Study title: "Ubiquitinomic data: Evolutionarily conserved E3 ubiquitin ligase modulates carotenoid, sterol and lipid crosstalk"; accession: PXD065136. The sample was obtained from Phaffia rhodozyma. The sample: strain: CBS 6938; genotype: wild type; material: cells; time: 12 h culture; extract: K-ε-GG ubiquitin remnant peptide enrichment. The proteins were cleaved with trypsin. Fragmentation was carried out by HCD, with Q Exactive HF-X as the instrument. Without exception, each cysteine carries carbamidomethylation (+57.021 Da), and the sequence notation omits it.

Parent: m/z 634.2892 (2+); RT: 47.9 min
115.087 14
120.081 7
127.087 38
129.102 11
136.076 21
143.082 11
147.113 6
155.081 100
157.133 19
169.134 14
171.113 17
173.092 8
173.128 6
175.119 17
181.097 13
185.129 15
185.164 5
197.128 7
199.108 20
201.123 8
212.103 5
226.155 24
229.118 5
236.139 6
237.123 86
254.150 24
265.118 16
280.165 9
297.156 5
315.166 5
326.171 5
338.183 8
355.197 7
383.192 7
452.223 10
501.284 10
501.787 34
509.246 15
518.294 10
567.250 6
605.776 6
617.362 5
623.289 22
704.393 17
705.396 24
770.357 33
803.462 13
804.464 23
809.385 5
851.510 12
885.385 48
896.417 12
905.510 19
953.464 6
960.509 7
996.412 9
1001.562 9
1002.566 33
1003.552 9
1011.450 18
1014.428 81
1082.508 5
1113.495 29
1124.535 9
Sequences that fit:
1) GPVEDFNGNYR - almost certain
Calculated monoisotopic mass: 1266.5629 Da
Protein: Thiamine thiazole synthase (A0A0F7SY35)
Protein positions: 57-67
Protein's organism: Phaffia rhodozyma
Observed mass: 1266.564 Da
Residues the ladder does not order: none
Annotation: 175.119: y_1, 338.183: y_2, 452.223: y_3, 509.246: y_4, 623.289: y_5, 770.357: y_6, 885.385: y_7, 1014.428: y_8, 1113.495: y_9, 605.776: y_10(2+), 155.081: b_2, 254.150: b_3, 383.192: b_4, 996.412: y_8-18, 236.139: b_3-18, 127.087: a_2, 226.155: a_3, 355.197: a_4, 169.134: internal PV-28, 197.128: internal PV, 201.123: internal VE-28, 229.118: internal VE, 326.171: internal PVE, 120.081: immonium F, 136.076: immonium Y
Probably co-isolated: TYPTVSVSQGVK/2 at m/z 633.34, with 147.113: y_1, 265.118: b_2, 518.294: y_5, 617.362: y_6, 704.393: y_7, 803.462: y_8, 1001.562: y_10